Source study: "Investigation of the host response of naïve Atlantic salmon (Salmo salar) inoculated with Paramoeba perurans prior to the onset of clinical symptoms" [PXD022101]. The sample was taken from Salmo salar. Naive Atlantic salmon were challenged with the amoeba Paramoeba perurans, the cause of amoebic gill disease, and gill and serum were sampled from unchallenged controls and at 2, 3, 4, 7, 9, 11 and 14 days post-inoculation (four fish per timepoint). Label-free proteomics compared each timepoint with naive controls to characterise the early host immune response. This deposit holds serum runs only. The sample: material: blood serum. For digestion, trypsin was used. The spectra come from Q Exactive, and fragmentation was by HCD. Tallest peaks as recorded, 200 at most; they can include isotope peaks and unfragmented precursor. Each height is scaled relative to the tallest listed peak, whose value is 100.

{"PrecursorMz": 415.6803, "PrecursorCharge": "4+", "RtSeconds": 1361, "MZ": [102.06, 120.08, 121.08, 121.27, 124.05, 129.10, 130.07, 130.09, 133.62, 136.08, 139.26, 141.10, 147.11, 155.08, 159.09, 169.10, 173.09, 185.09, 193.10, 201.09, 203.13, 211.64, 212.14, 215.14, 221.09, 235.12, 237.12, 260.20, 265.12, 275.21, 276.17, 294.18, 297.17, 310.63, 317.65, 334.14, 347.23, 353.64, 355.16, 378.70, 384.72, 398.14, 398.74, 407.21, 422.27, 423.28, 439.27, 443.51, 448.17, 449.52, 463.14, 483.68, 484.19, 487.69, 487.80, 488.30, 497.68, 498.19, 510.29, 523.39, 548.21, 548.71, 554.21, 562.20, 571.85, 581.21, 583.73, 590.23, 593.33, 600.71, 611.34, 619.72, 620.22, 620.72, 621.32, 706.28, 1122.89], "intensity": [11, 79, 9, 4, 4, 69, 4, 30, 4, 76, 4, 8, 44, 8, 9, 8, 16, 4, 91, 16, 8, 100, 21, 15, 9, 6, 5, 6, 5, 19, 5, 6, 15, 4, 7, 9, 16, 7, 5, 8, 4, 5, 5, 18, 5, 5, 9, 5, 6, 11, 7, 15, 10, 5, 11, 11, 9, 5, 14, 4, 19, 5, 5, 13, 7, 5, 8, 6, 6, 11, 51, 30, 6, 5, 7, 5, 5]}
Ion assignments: 147.11: y1 +K; 275.21: y2 +K; 422.27: y3 +F; 211.64: y3^2; 554.21: y8^2; 449.52: y11^3 +PAA; 201.09: b2 +AE; 706.28: b7; 129.10: y1-H2O; 130.09: y1-NH3; 203.13: y3-NH3^2; 581.21: y9-NH3^2; 173.09: a2; 102.06: imm. E; 120.08: imm. F; 121.08: imm. F+i; 212.14: y3^2+i
Leading candidate: AELPAADQC[+57.0215]EDFKK and a calcium ion in place of two protons (+37.947 Da), position not fixed by the fragments - 90%